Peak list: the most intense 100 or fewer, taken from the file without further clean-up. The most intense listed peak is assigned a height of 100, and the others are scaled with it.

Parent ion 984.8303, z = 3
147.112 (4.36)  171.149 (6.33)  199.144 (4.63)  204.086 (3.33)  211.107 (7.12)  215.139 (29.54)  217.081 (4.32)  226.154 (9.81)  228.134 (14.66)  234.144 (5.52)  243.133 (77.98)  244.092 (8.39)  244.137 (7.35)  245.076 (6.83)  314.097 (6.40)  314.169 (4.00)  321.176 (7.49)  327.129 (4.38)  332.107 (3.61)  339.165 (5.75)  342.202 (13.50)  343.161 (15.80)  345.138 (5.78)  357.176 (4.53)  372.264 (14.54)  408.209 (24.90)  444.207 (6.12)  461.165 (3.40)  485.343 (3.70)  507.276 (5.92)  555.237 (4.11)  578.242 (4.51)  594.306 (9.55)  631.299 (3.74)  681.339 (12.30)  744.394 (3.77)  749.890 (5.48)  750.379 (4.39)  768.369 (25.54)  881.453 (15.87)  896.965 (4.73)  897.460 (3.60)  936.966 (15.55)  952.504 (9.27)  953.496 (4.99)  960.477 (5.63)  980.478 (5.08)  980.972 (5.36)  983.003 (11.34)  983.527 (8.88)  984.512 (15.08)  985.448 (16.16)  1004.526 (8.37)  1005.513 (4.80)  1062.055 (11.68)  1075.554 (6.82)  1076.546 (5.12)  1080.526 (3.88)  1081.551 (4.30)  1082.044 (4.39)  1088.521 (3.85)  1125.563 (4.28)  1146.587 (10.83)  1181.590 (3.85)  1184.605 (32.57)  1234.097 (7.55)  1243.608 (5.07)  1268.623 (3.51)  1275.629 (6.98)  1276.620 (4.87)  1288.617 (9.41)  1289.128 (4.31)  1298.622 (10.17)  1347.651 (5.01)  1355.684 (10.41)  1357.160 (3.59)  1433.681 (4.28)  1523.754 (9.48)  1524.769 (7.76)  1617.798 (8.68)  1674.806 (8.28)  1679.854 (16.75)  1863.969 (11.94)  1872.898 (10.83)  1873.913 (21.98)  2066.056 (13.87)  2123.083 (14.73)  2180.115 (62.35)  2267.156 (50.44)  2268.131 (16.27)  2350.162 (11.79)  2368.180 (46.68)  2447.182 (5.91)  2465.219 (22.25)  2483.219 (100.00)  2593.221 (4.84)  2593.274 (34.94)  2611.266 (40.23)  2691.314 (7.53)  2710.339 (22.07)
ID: IEVQDTSGGTTALRPSASTQALSSSVSSSK
ID confidence: 99%
Calculated mass: 2951.4684 Da; Share of listed intensity explained: 75%; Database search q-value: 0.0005; Taxon: Cricetulus griseus; Observed mass: 2951.469 Da
Annotated peaks: y26 = 2483.22, b2 = 243.13, y23 = 2180.12, y24 = 2267.16, y25 = 2368.18, y27 = 2611.27, y27-H2O = 2593.27, y25^2+ = 1184.61, a2 = 215.14, y8 = 768.37, y4 = 408.21, y26-H2O = 2465.22, y28 = 2710.34, b19 isotope = 1873.91, y17 = 1679.85, y9 = 881.45, int VQD = 343.16, b19^2+ = 936.97, y22 = 2123.08, int VQ = 228.13, y21 = 2066.06, b3 = 342.20, y7 = 681.34, y19 = 1863.97, y25-H2O = 2350.16, y22^2+ = 1062.06, y20^2+ = 983.00, b19 = 1872.90, y28^2+ = 1355.68, y6 = 594.31, y16 = 1523.75, y10 = 952.50, int QD = 244.09, y16 isotope = 1524.77, y3 = 321.18, b2 isotope = 244.14, int VQDT = 444.21, y5 = 507.28, int QDT = 345.14, int EVQ-H2O = 339.17, y2 = 234.14, y18^2+ = 896.97, int EVQ = 357.18, y23-H2O^2+ isotope = 1082.04, int QDT-H2O = 327.13, y1 = 147.11, int DT = 217.08, y23-H2O^2+ = 1081.55, y24-NH3^2+ = 1125.56, y12 = 1181.59, y18^2+ isotope = 897.46, y13 = 1268.62

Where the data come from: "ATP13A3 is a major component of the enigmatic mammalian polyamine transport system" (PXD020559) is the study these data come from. The sample was obtained from Cricetulus griseus. Experimental condition: strain: CHO cells; material: cells; extract: membrane fraction. Proteolysis: trypsin. What were the spectra measured on? Q Exactive HF. Fragments with a clear isotope pattern were recalculated as singly charged ions.